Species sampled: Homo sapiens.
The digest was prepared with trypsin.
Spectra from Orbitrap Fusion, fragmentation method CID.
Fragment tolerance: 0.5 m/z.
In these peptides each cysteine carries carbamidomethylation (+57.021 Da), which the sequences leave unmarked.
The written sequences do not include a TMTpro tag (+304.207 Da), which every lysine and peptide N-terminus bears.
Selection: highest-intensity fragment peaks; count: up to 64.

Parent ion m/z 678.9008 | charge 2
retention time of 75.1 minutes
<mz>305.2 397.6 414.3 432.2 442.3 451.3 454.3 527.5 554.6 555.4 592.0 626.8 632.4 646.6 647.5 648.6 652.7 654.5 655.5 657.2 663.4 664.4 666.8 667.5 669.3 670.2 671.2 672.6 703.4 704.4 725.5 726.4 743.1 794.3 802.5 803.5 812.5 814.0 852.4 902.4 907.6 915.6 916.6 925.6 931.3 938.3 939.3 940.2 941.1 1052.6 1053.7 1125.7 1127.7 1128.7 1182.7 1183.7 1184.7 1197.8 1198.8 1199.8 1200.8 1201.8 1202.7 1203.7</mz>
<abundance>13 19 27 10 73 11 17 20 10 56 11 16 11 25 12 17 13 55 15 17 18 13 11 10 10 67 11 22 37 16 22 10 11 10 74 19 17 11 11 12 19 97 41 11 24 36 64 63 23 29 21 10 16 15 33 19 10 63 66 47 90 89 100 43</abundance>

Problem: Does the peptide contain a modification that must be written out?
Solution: The answer is no.

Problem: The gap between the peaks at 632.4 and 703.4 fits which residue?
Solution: The gap comes to 71.0. The residue that fits is alanine (A), residue mass 71.0.

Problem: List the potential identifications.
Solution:
1) HIVASLQER, probability 99%

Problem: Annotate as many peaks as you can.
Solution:
414.3  a1 or y3-H2O
432.2  y3
442.3  b1
527.5  a2 or b7^2
555.4  b2
592.0  b8^2
632.4  y5
654.5  b3
655.5  b3 13C
670.2  prec-H2O^2
703.4  y6
704.4  y6 13C
725.5  b4
726.4  b4 13C
802.5  y7
803.5  y7 13C
812.5  b5
907.6  b6-H2O
915.6  y8
916.6  y8 13C
925.6  b6
1182.7  b8
1183.7  b8 13C